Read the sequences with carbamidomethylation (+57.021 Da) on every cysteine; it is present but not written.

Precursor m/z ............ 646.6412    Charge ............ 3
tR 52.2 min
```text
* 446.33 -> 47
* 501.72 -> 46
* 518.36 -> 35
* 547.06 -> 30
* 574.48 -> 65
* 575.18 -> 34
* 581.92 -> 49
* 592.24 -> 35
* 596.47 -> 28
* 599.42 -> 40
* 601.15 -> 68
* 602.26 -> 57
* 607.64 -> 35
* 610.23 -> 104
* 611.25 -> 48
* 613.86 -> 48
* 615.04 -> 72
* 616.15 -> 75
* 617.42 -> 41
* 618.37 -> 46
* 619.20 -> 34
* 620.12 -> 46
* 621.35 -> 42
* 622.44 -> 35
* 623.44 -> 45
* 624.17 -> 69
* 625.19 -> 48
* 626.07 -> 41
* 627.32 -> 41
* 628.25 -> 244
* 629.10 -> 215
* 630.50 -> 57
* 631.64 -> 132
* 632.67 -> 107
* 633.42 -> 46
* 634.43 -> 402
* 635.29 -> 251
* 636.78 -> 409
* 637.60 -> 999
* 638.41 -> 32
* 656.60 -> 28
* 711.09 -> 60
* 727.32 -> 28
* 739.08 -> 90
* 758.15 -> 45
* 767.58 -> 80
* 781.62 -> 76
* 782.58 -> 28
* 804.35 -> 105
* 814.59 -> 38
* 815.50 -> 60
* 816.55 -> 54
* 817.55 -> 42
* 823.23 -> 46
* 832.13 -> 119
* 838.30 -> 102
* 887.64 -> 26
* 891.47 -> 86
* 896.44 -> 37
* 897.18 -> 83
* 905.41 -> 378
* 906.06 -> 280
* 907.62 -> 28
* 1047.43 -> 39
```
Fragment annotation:
518.36 → b4
618.37 → y5
767.58 → y14²⁺
804.35 → y7 or b7
832.13 → y15²⁺
891.47 → y8
905.41 → y16²⁺
1047.43 → b9
Sequence: KFEIDNGNESGEEDVKK (99%)
Monoisotopic mass: 1936.9014 Da; Error: +0.2 ppm; Bond coverage: 6 of 16; Source protein: tRNA (uracil-O(2)-)-methyltransferase (TRM44, Q02648); Position in protein: 98-114; Taxon: Saccharomyces cerevisiae; Observed mass: 1936.902 Da; Order not shown by the fragments: D5-E9, S10-E12, E13-K17

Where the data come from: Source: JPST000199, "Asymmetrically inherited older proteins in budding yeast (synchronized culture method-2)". The sample material stems from Saccharomyces cerevisiae. The sample: run type: fraction series; material: daughter cells; time: one synchronized cell cycle from virgin G1 cells; fraction: 4. Enzyme used for proteolysis: trypsin. Instrument used: LTQ Orbitrap. Low-resolution MS/MS; allow 0.5 m/z on fragment masses.